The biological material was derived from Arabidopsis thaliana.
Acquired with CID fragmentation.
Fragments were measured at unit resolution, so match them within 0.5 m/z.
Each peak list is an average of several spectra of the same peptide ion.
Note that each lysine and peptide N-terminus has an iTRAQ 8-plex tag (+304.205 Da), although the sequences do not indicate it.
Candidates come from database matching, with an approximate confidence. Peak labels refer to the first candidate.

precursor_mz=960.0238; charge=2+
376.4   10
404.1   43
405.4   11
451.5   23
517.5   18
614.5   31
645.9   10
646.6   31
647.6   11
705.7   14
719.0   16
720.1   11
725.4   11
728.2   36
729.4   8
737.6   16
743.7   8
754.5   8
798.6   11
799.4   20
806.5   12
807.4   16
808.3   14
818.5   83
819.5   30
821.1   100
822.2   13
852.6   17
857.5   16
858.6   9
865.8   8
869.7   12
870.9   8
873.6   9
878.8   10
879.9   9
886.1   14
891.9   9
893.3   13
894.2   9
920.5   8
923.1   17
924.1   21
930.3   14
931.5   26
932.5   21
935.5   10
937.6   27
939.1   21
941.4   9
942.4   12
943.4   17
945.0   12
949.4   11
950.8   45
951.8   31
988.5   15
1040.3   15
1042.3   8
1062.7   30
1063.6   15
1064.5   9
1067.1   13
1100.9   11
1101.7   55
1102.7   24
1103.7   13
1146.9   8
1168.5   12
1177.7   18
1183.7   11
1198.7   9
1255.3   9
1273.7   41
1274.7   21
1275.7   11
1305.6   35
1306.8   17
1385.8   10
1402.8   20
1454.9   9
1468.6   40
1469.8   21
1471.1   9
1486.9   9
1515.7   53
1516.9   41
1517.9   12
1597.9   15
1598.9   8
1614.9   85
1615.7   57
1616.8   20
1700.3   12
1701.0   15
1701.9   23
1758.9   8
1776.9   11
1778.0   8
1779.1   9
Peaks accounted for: a(1) = 376.4; b(1) = 404.1; y(1) = 451.5; b(2) = 517.5; y(2) = 614.5; b(3) = 646.6; b(3)+i = 647.6; y(3)-18 = 725.4; y(3) = 743.7; b(5) = 818.5; b(5)+i = 819.5; y(4) = 857.5; y(4)+i = 858.6; b(6) = 931.5; precursor-18(2+) = 950.8; y(5) = 988.5; b(7) = 1062.7; b(7)+i = 1063.6; y(6) = 1101.7; y(6)+i = 1102.7; y(8) = 1273.7; y(8)+i = 1274.7; b(9) = 1305.6; b(9)+i = 1306.8; y(9) = 1402.8; b(10) = 1468.6; y(10) = 1515.7; y(10)+i = 1516.9
Best hit: VLEGDLMNEYK (near certain)
Mods: only the fixed ones
Elemental formula: C71[13C]14H139N19[15N]2O26S
Theoretical neutral mass: 1918.0331 Da
Matched intensity: 41%
Bond coverage: 9 of 10
Protein's organism: Arabidopsis thaliana
Stretches of unproven order: G4-D5